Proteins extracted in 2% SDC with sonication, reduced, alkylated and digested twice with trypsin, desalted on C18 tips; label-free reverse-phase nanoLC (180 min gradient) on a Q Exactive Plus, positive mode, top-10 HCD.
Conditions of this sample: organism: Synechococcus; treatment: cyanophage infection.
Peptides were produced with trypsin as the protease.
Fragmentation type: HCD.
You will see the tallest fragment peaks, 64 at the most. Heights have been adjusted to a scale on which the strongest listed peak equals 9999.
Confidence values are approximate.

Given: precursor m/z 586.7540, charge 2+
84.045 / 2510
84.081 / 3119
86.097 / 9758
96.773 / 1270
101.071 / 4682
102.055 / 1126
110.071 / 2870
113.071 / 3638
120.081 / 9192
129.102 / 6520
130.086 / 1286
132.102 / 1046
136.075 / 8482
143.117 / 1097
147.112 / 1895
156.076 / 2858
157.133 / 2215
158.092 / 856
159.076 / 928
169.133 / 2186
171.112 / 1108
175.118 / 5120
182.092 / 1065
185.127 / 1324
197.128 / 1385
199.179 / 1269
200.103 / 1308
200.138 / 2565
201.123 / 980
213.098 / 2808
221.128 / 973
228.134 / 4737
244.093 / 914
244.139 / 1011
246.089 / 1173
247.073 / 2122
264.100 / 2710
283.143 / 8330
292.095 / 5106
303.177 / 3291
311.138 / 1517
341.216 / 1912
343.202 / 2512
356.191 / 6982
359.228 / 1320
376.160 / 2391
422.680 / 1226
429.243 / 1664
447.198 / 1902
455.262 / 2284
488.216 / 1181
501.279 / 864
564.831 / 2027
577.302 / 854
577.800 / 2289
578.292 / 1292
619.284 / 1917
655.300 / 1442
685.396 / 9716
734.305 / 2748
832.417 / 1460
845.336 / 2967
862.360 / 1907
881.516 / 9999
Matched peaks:
* 120.081 = immonium F
* 136.075 = immonium Y
* 283.143 = a2
* 101.071 = immonium Q
* 845.336 = y8-NH3
* 110.071 = immonium H
* 156.076 = y1
* 213.098 = y2
* 734.305 = y7
* 84.045 = immonium Q-NH3
* 376.160 = y3
* 619.284 = y6
* 862.360 = y8
* 447.198 = y4
* 311.138 = b2
* 422.680 = y8-H2O(2+)
Peptide candidates:
- FYQDTAAYGH [almost certain]
Precursor mass error: +0.0 ppm
Explained intensity: 32%
Cleavages seen: 7 of 9